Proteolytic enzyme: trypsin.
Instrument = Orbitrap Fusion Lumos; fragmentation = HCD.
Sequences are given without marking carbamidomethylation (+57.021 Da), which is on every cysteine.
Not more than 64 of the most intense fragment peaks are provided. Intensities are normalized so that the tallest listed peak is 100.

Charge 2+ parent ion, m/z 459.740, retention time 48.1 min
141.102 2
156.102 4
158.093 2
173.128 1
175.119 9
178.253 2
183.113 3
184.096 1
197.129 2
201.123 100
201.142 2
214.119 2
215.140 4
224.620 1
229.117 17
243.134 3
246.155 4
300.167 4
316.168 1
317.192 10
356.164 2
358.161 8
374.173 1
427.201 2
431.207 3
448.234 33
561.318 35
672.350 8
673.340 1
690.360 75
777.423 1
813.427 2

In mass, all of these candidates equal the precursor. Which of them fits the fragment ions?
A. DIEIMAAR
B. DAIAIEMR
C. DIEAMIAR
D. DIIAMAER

DIEIMAAR, choice A.

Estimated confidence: very strong
Marked peaks:
mz,ion
175.119,y1+ +R
246.155,y2+ +A
317.192,y3+ +A
448.234,y4+ +M
224.620,y4++
561.318,y5+ +I
690.360,y6+ +E
229.117,b2+ +DI
358.161,b3+ +E
158.093,y1-NH3+
300.167,y3-NH3+
431.207,y4-NH3+
672.350,y6-H2O+
673.340,y6-NH3+
201.123,a2+
215.140,internal IE-CO
243.134,internal IE
316.168,internal IMA
356.164,internal EIM-H2O
374.173,internal EIM